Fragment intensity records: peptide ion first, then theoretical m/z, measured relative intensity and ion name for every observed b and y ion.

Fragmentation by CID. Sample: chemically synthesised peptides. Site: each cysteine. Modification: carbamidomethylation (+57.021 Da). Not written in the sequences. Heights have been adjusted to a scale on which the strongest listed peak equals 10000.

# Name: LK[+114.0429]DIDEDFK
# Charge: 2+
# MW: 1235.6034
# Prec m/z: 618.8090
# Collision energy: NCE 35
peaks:
294.181; 3701 = y2 / 327.142; 100 = y5++ / 356.229; 3999 = b2
409.208; 900 = y3 / 414.709; 100 = b6++ / 471.256; 1500 = b3
472.222; 400 = b7++ / 538.251; 2600 = y4 / 545.756; 300 = b8++
562.267; 3101 = y8++ / 584.340; 1000 = b4 / 653.278; 2200 = y5
699.367; 1700 = b5 / 766.362; 1600 = y6 / 828.410; 600 = b6
881.389; 10000 = y7 / 943.437; 4399 = b7 / 1090.505; 800 = b8
1123.527; 400 = y8

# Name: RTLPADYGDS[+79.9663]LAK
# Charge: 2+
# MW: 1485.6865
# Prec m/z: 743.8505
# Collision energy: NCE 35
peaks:
218.150; 200 = y2 / 258.156; 200 = b2 / 327.682; 200 = b6++
331.234; 500 = y3 / 371.240; 1200 = b3 / 468.293; 200 = b4
498.232; 1000 = y4 / 510.208; 100 = y9++ / 539.330; 700 = b5
558.734; 200 = y10++ / 578.737; 100 = b10++ / 613.259; 300 = y5
615.276; 200 = y11++ / 654.357; 10000 = b6 / 665.800; 100 = y12++
670.281; 900 = y6 / 817.420; 900 = b7 / 833.344; 4800 = y7
874.442; 300 = b8 / 948.371; 500 = y8 / 989.469; 2100 = b9
1019.408; 200 = y9 / 1116.461; 800 = y10 / 1340.588; 900 = b12

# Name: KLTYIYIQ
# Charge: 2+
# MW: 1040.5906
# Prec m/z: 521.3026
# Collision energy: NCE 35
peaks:
147.076; 400 = y1 / 242.186; 600 = b2 / 253.652; 100 = b4++
260.160; 2300 = y2 / 343.234; 800 = b3 / 391.726; 300 = b6++
423.224; 7100 = y3 / 448.268; 900 = b7++ / 506.297; 3000 = b4
536.308; 1300 = y4 / 619.381; 9199 = b5 / 699.371; 1100 = y5
782.445; 3601 = b6 / 800.419; 900 = y6 / 895.529; 10000 = b7
913.503; 2000 = y7

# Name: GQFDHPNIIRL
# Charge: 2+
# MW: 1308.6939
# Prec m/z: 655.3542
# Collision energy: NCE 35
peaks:
288.203; 600 = y2 / 333.156; 100 = b3 / 363.237; 200 = y6++
401.287; 800 = y3 / 431.767; 1801 = y7++ / 448.183; 300 = b4
489.280; 500 = y8++ / 514.371; 400 = y4 / 562.814; 2500 = y9++
585.242; 3799 = b5 / 589.807; 3201 = b10++ / 626.844; 1300 = y10++
628.414; 600 = y5 / 725.467; 10000 = y6 / 796.337; 200 = b7
862.526; 2200 = y7 / 909.421; 600 = b8 / 977.553; 800 = y8
1022.505; 600 = b9 / 1124.621; 700 = y9

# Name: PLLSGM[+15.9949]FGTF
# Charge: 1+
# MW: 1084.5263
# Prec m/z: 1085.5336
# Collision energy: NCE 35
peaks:
324.155; 217 = y3 / 411.260; 652 = b4 / 468.282; 652 = b5
471.224; 1305 = y4 / 615.317; 4348 = b6 / 618.259; 1087 = y5
675.281; 2174 = y6 / 762.313; 10000 = y7 / 819.407; 3262 = b8
875.397; 7173 = y8 / 920.455; 9131 = b9 / 988.481; 870 = y9

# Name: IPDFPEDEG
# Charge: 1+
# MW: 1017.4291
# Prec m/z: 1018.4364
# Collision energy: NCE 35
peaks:
449.151; 100 = y4 / 473.239; 1899 = b4 / 546.204; 10000 = y5
570.292; 300 = b5 / 693.273; 4399 = y6 / 699.335; 1600 = b6
808.300; 200 = y7 / 814.362; 6001 = b7 / 905.352; 5801 = y8
943.404; 5898 = b8

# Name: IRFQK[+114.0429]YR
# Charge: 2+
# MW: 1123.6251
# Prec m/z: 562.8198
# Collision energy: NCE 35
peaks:
175.119; 1300 = y1 / 270.192; 1600 = b2 / 338.182; 1200 = y2
354.693; 100 = y4++ / 394.232; 200 = b5++ / 417.261; 1600 = b3
428.227; 500 = y5++ / 475.764; 1000 = b6++ / 506.278; 2400 = y6++
545.319; 10000 = b4 / 580.320; 1700 = y3 / 708.379; 1801 = y4
787.457; 1700 = b5 / 855.447; 7700 = y5 / 950.521; 3101 = b6

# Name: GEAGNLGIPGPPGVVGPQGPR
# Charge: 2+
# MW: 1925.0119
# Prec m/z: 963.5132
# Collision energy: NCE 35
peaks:
607.836; 200 = y13++ / 611.326; 500 = y6 / 710.394; 200 = y7
712.362; 1000 = b8 / 866.484; 100 = y9 / 1060.590; 300 = y11
1117.611; 200 = y12 / 1214.664; 10000 = y13 / 1216.632; 300 = b14
1315.700; 300 = b15 / 1327.748; 100 = y14 / 1384.770; 500 = y15

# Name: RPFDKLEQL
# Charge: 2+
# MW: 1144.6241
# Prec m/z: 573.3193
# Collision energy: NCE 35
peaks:
254.161; 1918 = b2 / 258.632; 548 = b4++ / 260.160; 2192 = y2
322.679; 274 = b5++ / 373.208; 411 = y6++ / 379.221; 274 = b6++
389.203; 1233 = y3 / 401.230; 1781 = b3 / 443.743; 2192 = b7++
495.269; 137 = y8++ / 502.287; 548 = y4 / 507.772; 7397 = b8++
516.257; 7808 = b4 / 630.382; 3425 = y5 / 644.352; 3152 = b5
745.409; 548 = y6 / 757.436; 5479 = b6 / 886.478; 10000 = b7
892.477; 548 = y7 / 989.530; 1781 = y8